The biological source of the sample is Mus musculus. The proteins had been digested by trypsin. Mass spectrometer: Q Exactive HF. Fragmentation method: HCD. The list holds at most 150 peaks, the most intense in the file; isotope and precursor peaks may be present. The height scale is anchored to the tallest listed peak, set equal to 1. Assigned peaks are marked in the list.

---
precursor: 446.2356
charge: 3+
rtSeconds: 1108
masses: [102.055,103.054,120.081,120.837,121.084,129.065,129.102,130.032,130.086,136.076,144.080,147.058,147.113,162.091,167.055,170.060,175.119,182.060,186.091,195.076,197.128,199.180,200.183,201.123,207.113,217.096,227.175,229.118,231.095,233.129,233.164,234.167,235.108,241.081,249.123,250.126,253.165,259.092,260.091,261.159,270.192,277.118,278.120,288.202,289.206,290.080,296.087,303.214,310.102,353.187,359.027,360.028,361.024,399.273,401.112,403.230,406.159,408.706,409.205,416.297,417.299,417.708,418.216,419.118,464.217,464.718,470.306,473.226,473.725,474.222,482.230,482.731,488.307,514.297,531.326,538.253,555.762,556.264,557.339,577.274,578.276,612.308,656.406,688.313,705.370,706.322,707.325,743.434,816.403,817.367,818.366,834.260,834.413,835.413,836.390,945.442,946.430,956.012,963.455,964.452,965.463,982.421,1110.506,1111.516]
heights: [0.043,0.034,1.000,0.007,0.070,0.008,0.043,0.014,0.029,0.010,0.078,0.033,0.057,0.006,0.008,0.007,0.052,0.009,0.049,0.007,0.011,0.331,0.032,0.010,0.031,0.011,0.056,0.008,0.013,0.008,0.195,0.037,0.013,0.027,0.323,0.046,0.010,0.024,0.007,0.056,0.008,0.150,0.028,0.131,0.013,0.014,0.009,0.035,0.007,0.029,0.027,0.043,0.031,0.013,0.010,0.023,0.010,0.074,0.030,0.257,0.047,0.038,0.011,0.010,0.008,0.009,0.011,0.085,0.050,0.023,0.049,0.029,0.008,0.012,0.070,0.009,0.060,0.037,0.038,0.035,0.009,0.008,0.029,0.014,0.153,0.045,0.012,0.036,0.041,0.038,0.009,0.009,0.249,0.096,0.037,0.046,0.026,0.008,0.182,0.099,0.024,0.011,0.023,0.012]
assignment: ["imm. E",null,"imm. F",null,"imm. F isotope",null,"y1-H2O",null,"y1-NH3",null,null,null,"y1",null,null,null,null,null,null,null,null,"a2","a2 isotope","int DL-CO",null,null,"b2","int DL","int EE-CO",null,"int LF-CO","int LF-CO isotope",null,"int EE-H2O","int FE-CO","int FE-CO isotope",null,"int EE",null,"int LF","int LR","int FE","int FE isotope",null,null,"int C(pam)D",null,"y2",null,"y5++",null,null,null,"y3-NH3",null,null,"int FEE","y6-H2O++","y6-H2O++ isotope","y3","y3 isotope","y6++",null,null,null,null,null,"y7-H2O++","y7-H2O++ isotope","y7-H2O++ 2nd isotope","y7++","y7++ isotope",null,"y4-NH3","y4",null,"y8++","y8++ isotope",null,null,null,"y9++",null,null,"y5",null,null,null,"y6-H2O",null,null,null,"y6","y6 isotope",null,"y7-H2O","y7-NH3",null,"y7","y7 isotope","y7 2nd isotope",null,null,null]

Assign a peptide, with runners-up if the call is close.
ILFEEC(pam)DLRK
Estimated confidence: strong, 90%

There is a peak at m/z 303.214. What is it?
Peak m/z 303.214 -> y2: the last 2 residues (RK), charge 1+.

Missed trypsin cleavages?
Yes; the enzyme missed 1, after R9.